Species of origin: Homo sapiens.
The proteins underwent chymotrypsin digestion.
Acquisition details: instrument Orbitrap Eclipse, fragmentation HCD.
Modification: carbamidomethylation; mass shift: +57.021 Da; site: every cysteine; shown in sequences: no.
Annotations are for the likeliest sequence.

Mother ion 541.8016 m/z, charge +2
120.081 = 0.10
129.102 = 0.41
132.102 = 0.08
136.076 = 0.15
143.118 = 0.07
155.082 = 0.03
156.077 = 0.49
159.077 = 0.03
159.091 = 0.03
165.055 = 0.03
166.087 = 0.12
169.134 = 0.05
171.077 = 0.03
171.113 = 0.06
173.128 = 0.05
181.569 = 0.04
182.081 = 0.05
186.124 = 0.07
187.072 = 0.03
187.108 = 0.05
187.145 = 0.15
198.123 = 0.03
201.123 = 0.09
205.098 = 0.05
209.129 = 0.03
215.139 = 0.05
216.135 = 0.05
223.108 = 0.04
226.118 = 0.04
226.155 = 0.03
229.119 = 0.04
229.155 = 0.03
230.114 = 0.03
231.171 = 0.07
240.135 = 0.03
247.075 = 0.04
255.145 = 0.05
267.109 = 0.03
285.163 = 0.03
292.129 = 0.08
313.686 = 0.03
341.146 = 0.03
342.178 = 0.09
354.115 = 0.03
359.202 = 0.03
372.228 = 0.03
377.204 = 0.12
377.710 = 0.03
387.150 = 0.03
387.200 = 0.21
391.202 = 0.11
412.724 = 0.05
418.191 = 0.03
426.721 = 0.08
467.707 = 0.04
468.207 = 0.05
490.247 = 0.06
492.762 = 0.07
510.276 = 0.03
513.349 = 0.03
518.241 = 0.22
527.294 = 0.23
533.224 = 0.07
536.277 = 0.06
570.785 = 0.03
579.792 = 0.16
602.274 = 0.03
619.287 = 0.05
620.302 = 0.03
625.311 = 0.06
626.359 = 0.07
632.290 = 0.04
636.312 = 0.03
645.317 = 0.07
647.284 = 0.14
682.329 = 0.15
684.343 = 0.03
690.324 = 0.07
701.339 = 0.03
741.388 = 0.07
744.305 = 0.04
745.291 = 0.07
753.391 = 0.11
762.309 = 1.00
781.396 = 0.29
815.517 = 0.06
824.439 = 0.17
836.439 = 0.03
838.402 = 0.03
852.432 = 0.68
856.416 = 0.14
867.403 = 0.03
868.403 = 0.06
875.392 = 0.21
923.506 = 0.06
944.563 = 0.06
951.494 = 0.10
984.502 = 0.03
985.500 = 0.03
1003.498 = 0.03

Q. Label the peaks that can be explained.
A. {"132.102": "y1", "231.171": "y2", "285.163": "b3", "510.276": "b5", "625.311": "b6", "682.329": "b7", "781.396": "b8", "391.202": "b8^2", "852.432": "b9", "426.721": "b9^2", "951.494": "b10", "824.439": "a9", "923.506": "a10"}

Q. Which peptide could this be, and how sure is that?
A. AGRPQDGVAVL
Confidence: 99%

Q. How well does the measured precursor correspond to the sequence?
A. The calculated value is m/z 541.8013, and the resulting error is +0.6 ppm.

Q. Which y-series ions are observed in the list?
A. y1 and y2.